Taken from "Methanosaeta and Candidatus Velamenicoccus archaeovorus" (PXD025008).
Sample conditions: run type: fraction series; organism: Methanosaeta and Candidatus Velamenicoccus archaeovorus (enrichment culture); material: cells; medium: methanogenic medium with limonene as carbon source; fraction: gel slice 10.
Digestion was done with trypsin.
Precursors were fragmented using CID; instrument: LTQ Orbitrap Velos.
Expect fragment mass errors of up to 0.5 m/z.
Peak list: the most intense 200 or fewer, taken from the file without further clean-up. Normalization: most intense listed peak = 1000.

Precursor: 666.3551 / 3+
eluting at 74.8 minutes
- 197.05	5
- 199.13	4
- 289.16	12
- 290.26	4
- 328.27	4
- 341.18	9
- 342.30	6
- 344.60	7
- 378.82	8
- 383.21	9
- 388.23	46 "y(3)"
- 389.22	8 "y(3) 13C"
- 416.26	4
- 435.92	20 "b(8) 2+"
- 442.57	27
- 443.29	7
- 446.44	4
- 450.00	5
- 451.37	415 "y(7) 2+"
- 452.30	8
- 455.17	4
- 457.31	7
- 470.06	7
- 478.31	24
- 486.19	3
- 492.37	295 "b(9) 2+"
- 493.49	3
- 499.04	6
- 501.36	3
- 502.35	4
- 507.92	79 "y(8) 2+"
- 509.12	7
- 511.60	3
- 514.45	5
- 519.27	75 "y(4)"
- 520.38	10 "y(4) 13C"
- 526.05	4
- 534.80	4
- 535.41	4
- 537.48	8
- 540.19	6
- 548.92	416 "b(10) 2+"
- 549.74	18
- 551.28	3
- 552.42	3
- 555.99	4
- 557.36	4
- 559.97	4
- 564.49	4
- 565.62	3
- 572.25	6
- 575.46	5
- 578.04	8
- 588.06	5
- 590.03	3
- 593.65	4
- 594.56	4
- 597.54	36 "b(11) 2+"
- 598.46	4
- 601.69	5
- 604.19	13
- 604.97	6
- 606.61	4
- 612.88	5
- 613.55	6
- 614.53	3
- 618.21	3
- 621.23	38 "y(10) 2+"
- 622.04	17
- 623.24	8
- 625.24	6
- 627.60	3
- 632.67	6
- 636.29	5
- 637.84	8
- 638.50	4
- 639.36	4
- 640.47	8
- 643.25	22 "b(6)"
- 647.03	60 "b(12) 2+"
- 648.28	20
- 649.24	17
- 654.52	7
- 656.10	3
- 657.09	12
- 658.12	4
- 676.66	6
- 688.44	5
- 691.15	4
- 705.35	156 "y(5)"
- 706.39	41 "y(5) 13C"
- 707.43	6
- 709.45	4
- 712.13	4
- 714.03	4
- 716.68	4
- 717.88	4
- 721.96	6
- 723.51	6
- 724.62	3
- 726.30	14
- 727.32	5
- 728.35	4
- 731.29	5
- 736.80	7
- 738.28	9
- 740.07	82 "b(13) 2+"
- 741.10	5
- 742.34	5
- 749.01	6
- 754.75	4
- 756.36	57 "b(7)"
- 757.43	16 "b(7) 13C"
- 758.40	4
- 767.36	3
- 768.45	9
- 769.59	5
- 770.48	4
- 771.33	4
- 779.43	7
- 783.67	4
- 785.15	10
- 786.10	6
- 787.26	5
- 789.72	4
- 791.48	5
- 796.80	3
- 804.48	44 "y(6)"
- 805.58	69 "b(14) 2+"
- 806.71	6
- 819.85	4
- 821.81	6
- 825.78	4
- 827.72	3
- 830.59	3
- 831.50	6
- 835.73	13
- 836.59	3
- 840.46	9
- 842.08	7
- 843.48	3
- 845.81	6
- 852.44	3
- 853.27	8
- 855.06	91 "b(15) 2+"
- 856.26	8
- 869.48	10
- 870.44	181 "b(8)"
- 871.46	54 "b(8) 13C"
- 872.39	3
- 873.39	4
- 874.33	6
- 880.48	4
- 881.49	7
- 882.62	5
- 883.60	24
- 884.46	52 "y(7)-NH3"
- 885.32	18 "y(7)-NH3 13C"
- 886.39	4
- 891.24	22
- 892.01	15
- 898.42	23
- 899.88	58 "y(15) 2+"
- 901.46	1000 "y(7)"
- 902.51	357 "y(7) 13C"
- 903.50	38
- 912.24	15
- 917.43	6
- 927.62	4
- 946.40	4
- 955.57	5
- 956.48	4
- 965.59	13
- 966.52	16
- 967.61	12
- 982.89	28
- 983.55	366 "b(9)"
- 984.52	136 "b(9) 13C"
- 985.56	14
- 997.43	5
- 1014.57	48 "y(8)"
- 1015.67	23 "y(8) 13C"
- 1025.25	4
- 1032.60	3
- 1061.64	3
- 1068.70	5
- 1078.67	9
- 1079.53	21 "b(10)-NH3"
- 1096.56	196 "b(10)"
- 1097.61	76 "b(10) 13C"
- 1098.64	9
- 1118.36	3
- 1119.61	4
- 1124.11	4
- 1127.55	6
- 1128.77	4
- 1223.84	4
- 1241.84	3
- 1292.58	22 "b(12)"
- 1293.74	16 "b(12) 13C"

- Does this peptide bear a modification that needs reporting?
  None.

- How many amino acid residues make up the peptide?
  It has 17 residues.

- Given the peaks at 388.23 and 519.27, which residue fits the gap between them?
  Delta = 131.04; match: methionine (M) (residue mass 131.04).

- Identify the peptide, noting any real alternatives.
  VVEEDAINILPVWMVNR, probability 99%

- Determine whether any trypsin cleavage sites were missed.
  No, none.

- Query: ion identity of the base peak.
  That's y(7) at m/z 901.46, in other words the last 7 residues (PVWMVNR), charge 1+.

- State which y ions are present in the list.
  y3, y4, y5, y6, y7, y8, y10 and y15.